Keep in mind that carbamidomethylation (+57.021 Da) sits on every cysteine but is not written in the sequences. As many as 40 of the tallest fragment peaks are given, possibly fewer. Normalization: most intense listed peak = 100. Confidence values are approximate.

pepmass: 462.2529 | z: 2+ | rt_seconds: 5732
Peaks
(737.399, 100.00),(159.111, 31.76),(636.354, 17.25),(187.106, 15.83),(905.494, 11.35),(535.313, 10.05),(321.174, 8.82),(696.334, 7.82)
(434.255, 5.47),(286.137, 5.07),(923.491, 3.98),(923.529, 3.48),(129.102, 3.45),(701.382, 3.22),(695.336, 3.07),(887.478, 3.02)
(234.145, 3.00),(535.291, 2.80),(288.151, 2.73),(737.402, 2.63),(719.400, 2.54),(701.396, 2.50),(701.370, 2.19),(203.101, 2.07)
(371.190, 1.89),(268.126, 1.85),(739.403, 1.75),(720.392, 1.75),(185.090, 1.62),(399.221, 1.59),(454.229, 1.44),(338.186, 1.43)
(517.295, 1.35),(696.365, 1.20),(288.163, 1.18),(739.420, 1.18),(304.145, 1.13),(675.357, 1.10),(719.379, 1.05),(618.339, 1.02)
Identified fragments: y2+ at 234.15, y3+ at 321.17, y4+ at 434.26, y5+ at 535.31, y6+ at 636.35, y7+ at 737.40, b2+ at 187.11, b3+ at 288.15, y1-H2O+ at 129.10, y3-NH3+ at 304.15, y5-H2O+ at 517.30, y6-H2O+ at 618.34, y7-H2O+ at 719.40, b4-H2O+ at 371.19, a2+ at 159.11
Proposed peptides:
1. SVTTTISSK	99%
Formula: C38H70N10O16
Calculated monoisotopic mass: 922.4971 Da
Precursor mass error: -6.4 ppm
Backbone bonds with an ion: 6 of 8
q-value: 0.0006
Order not shown by the fragments: S1-V2, S8-K9

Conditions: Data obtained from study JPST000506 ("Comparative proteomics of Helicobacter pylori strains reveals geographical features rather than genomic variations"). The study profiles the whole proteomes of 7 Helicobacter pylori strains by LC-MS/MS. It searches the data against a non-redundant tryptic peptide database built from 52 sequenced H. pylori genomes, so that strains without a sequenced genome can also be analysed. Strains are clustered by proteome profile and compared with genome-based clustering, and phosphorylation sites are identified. Sample conditions: organism: Helicobacter pylori. Digestion: trypsin.